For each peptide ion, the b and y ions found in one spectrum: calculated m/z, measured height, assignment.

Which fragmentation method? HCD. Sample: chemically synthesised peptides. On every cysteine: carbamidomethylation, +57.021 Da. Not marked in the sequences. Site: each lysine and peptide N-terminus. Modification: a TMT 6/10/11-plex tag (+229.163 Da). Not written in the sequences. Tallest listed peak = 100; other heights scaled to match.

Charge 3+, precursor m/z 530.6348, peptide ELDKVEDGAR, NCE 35
175.119:37 y1
246.156:1 y2
303.178:100 y3
359.213:12 b1
418.204:11 y4
472.297:5 b2
472.794:17 b4++
502.290:37 y7++
522.329:16 b5++
547.247:3 y5
559.804:4 y8++
586.850:17 b6++
587.324:25 b3
616.346:10 y9++
644.363:73 b7++
646.315:2 y6
672.874:19 b8++
708.393:18 b9++

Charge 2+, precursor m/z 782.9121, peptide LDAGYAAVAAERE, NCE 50
148.060:9 y1
304.162:57 y2
343.254:43 b1
373.196:1 y7++
458.281:100 b2
504.241:6 y4
529.318:22 b3
575.278:7 y5
586.340:87 b4
674.347:3 y6
745.384:2 y7
749.403:69 b5
816.421:3 y8
820.440:51 b6
891.477:28 b7
979.484:6 y9
990.546:3 b8
1036.506:2 y10
1107.543:9 y11

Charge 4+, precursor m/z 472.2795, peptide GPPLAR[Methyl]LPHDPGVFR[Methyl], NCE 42
189.135:46 y1
287.192:72 b1
295.176:17 y5++
336.203:15 y2
384.244:29 b2
394.915:4 b9+++
418.271:100 b6++
433.257:5 b10+++
435.271:14 y3
474.813:76 b7++
492.293:65 y4
523.340:15 b8++
589.346:81 y5
591.869:6 b9++
594.381:13 b4
649.383:8 b10++
665.418:12 b5
704.373:9 y6

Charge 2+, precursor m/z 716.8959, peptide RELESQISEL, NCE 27
132.102:1 y1
261.145:3 y2
348.177:6 y3
386.271:1 b1
422.740:1 b5++
461.261:3 y4
486.769:16 b6++
515.314:2 b2
543.311:28 b7++
586.827:28 b8++
589.319:1 y5
651.349:100 b9++
676.351:2 y6
757.441:4 b4
844.473:1 b5
918.478:1 y8
972.531:5 b6
1085.615:6 b7
1172.647:3 b8

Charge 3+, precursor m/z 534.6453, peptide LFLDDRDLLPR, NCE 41
175.119:34 y1
272.172:32 y2
343.254:37 b1
385.238:55 y6++
442.751:100 y7++
490.323:41 b2
495.285:3 b6++
498.340:43 y4
552.798:36 b7++
556.807:1 y9++
603.407:14 b3
609.340:12 b8++
613.367:29 y5
630.341:6 y10++
665.882:5 b9++
714.408:4 b10++
718.434:54 b4
833.461:9 b5

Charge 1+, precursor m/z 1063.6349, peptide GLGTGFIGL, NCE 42
189.123:2 y2
287.192:100 b1
400.276:45 b2
457.297:45 b3
558.345:36 b4
615.366:61 b5
762.435:16 b6
875.519:2 b7

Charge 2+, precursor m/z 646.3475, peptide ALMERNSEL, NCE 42
132.102:14 y1
261.145:3 y2
301.207:79 b1
414.291:100 b2
415.741:29 b5++
472.763:8 b6++
516.279:5 b7++
545.332:87 b3
580.800:13 b8++
618.321:27 y5
674.374:58 b4
747.363:7 y6
830.476:2 b5
878.404:20 y7
991.488:15 y8

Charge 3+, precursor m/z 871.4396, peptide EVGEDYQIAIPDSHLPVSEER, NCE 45
175.119:14 y1
304.162:10 y2
359.213:21 b1
458.281:15 b2
515.303:11 b3
520.236:3 y4
619.305:2 y5
644.345:16 b4
716.357:21 y6
759.372:100 b5
829.441:4 y7
922.436:18 b6
966.500:2 y8
1050.494:21 b7
1053.532:7 y9
1163.578:3 b8
1168.559:1 y10
1234.615:1 b9
1265.612:4 y11

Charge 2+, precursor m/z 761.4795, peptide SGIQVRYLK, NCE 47
317.202:42 b1
374.224:78 b2
376.276:64 y1
435.772:8 b6++
487.308:82 b3
489.360:25 y2
615.366:100 b4
652.423:21 y3
714.435:25 b5
808.524:7 y4
870.536:12 b6
907.593:5 y5

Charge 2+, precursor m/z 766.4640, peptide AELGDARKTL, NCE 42
301.207:36 b1
409.276:38 y5++
430.250:64 b2
466.790:1 y6++
471.764:5 b7++
495.301:4 y7++
543.334:20 b3
551.843:12 y8++
590.407:22 y3
600.355:10 b4
650.393:5 b8++
700.917:7 b9++
715.382:78 b5
746.509:3 y4
786.419:7 b6
817.546:100 y5
932.573:3 y6
942.521:7 b7
989.594:10 y7
1102.678:12 y8
1231.721:7 y9